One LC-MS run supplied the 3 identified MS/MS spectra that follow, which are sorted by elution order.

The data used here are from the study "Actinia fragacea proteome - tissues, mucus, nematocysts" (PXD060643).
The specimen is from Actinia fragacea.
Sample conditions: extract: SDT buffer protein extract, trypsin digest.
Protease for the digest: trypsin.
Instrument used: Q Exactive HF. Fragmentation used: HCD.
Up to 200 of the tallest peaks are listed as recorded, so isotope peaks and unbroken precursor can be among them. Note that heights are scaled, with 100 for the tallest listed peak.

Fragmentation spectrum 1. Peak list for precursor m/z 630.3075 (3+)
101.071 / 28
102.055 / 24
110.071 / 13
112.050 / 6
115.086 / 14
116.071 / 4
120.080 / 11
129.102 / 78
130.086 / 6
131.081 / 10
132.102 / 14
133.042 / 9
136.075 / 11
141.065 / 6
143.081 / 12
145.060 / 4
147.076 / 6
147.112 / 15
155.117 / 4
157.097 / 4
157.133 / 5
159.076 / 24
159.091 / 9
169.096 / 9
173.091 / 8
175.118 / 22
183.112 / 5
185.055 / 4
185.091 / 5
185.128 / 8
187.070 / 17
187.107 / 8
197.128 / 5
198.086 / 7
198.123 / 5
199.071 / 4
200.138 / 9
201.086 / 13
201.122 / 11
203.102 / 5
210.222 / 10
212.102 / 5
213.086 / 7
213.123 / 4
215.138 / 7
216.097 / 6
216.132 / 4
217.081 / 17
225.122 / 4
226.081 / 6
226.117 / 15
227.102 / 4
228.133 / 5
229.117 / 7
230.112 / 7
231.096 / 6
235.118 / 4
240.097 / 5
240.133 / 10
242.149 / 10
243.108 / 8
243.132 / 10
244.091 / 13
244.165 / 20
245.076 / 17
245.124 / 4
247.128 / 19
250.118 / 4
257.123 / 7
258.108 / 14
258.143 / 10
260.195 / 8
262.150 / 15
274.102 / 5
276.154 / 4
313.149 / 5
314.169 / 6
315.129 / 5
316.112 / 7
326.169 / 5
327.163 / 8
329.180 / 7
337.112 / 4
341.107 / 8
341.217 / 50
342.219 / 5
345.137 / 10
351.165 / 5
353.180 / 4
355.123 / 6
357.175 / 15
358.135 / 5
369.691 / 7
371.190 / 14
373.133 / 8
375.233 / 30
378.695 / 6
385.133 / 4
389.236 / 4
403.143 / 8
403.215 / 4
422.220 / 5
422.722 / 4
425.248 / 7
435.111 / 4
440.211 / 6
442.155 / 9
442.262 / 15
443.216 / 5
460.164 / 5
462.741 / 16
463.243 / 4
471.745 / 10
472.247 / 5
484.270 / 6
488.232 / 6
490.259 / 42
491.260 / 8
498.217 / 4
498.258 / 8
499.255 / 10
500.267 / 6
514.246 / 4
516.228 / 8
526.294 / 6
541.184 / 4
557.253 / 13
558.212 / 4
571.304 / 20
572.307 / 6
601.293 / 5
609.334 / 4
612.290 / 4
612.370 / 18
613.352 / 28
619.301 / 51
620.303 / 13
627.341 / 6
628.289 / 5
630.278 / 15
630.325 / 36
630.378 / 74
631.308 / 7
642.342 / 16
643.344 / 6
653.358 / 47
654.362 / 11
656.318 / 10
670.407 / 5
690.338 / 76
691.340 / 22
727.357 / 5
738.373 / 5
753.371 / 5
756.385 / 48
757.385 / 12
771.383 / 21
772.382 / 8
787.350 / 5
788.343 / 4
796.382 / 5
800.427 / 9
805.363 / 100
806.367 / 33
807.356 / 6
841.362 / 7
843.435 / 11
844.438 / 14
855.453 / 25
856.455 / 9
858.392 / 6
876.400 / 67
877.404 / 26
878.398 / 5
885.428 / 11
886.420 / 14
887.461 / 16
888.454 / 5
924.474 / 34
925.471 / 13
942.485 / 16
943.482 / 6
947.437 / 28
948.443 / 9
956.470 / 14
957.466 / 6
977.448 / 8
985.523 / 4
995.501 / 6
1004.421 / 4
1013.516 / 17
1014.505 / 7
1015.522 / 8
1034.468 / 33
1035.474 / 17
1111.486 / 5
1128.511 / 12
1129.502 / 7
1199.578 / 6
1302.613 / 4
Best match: KAPQTSE(me)VSAADAEDISR (85%)
Fragment assignments:
805.363  y7
690.338  y6
876.400  y8
619.301  y5
756.385  b7
490.259  y4
924.474  b9-H2O
806.367  y7 isotope
1034.468  y10
375.233  y3
947.437  y9
101.071  Q immonium
877.404  y8 isotope
855.453  b8
102.055  E immonium
175.118  y1
691.340  y6 isotope
1013.516  b10
1035.474  y10 isotope
942.485  b9
462.741  b9-H2O^2
262.150  y2
258.108  internal AAD
620.303  y5 isotope
925.471  b9-H2O isotope
557.253  internal PQTSE(me)
757.385  b7 isotope
345.137  internal SAAD
656.318  internal PQTSE(me)V
258.143  internal VSA
471.745  b9^2
240.133  internal VSA-H2O
948.443  y9 isotope
200.138  b2
856.455  b8 isotope
491.260  y4 isotope
327.163  internal PQT
498.258  b10-H2O^2
230.112  internal SAA
316.112  internal DAE
369.691  b7-H2O^2
329.180  internal VSAA
425.248  b4
995.501  b10-H2O
943.482  b9 isotope
858.392  y8-H2O
526.294  b5
1199.578  b12
378.695  b7^2
787.350  y7-H2O
601.293  y5-H2O
183.112  b2-NH3
212.102  internal SAA-H2O
472.247  y4-H2O
738.373  b7-H2O
245.124  y2-NH3
985.523  a10
788.343  y7-NH3
463.243  b9-H2O^2 isotope

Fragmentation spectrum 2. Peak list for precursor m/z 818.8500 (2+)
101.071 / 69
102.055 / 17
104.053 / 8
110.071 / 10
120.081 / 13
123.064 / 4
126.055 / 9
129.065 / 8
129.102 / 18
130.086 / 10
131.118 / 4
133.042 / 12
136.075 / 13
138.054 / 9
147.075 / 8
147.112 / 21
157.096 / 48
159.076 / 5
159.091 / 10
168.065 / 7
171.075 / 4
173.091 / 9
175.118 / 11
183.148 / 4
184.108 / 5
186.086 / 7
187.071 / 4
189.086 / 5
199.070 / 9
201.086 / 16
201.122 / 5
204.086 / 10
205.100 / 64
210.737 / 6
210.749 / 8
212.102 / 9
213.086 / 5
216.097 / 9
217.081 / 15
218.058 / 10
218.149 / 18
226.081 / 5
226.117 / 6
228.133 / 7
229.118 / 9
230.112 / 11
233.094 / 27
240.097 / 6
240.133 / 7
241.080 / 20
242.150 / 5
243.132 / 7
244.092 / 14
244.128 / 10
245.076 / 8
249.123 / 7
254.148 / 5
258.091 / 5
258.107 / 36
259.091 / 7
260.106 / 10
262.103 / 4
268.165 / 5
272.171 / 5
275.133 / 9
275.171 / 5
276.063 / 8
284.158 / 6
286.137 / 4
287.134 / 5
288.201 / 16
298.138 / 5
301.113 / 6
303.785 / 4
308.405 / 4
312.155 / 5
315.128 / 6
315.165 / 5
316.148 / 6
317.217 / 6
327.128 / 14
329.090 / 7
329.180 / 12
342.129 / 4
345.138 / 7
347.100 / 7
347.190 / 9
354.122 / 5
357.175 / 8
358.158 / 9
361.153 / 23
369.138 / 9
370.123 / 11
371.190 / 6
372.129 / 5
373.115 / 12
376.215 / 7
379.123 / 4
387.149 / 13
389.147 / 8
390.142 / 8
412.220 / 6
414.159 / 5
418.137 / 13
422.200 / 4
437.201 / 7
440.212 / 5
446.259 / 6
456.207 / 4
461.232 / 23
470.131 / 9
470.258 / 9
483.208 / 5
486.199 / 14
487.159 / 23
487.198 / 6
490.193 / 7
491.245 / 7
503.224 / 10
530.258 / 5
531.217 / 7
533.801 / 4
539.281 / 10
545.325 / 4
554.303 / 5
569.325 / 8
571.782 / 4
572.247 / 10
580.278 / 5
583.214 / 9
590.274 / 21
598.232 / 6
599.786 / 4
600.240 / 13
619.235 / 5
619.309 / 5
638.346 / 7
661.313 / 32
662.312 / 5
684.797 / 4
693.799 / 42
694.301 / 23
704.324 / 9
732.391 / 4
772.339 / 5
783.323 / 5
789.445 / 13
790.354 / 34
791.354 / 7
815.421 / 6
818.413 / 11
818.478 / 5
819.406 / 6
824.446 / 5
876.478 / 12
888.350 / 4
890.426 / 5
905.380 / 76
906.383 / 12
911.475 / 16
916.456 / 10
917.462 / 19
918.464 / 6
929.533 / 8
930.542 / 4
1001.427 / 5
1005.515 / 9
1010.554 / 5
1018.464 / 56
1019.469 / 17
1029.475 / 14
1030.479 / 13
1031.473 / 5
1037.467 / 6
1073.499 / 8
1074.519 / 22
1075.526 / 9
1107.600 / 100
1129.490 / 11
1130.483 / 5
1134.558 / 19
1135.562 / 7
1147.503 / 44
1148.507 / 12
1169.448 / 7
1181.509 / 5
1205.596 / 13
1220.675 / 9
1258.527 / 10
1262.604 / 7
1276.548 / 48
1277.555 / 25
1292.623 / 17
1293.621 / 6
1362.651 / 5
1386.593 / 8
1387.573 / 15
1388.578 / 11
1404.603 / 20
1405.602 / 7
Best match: TMQEELDEAENEAK (99%)
Fragment assignments:
905.380  y8
101.071  Q immonium
205.100  a2
1018.464  y9
1276.548  y11
1147.503  y10
693.799  y12-H2O^2
790.354  y7
661.313  y6
233.094  b2
1277.555  y11 isotope
694.301  y12-H2O^2 isotope
361.153  b3
461.232  y4
147.112  y1
590.274  y5
1404.603  y12
129.102  y1-H2O
218.149  y2
1019.469  y9 isotope
102.055  E immonium
1387.573  y12-NH3
387.149  internal QEE
906.383  y8 isotope
1148.507  y10 isotope
329.180  y3-H2O
1388.578  y12-NH3 isotope
1129.490  y10-H2O
1258.527  y11-H2O
130.086  y1-NH3
347.190  y3
369.138  internal QEE-H2O
358.158  internal ELD
1386.593  y12-H2O
104.053  M immonium
389.147  internal MQE
490.193  b4
791.354  y7 isotope
1405.602  y12 isotope
315.128  internal AEN
487.198  internal EELD
201.122  y2-NH3
619.235  b5
1001.427  y9-NH3
662.312  y6 isotope
772.339  y7-H2O
888.350  y8-NH3

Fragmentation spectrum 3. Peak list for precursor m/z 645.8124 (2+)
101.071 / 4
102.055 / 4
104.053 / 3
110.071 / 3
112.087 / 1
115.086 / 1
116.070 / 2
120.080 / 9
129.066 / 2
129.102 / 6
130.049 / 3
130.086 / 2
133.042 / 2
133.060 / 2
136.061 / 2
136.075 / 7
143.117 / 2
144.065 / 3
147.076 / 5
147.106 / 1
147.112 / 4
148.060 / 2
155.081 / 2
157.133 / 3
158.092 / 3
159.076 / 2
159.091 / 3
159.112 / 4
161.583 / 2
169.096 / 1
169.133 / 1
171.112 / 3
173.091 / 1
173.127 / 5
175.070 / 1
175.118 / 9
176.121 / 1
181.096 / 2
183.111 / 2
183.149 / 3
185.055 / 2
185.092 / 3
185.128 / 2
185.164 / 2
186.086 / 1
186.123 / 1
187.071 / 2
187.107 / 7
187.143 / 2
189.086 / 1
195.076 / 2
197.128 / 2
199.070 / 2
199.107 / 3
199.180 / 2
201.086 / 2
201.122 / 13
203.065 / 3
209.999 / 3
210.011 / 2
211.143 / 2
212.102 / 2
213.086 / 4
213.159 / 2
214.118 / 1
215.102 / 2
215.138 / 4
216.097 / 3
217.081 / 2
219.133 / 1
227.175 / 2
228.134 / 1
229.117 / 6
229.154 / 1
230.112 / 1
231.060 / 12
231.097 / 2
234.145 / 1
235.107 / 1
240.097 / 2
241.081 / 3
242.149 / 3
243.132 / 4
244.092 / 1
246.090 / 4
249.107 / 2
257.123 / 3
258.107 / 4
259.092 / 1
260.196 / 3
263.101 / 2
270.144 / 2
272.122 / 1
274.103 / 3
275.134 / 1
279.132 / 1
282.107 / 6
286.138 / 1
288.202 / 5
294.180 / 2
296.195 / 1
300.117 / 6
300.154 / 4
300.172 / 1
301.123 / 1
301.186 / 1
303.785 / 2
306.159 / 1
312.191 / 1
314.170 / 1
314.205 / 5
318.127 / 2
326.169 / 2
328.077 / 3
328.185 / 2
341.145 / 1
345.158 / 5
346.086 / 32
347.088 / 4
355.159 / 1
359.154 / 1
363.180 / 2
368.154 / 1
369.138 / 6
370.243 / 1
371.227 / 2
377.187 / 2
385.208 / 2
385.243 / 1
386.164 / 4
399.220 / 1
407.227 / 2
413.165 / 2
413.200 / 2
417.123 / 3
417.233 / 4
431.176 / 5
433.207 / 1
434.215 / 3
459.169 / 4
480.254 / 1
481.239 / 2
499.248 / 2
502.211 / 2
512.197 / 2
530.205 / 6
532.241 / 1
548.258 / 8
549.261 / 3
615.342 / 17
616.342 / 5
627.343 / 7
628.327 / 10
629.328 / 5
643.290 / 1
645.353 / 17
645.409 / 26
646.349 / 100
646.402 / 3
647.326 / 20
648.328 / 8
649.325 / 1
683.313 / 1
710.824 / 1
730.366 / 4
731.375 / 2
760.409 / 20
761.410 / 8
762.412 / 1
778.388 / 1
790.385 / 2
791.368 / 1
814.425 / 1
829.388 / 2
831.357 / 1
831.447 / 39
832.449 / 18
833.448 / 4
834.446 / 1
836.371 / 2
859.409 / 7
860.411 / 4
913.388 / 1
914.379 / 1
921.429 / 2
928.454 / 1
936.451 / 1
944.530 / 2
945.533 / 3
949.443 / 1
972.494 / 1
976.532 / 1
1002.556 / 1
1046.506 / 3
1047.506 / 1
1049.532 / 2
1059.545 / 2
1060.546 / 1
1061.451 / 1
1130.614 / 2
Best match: DDDIAIVNAGMR picked at isotope +1 (99%)
Fragment assignments:
831.447  y8
346.086  b3
760.409  y7
832.449  y8 isotope
231.060  b2
175.118  y1
761.410  y7 isotope
548.258  y5
530.205  b5
431.176  a4
459.169  b4
347.088  b3 isotope
833.448  y8 2nd isotope
300.154  internal DIA
434.215  y4
328.077  b3-H2O
945.533  y9 isotope
203.065  a2
549.261  y5 isotope
158.092  y1-NH3
104.053  M immonium
944.530  y9
363.180  y3
512.197  b5-H2O
502.211  a5
306.159  y2
762.412  y7 2nd isotope
643.290  b6
814.425  y8-NH3
112.087  R-NH3 immonium
834.446  y8 3rd isotope
176.121  y1 isotope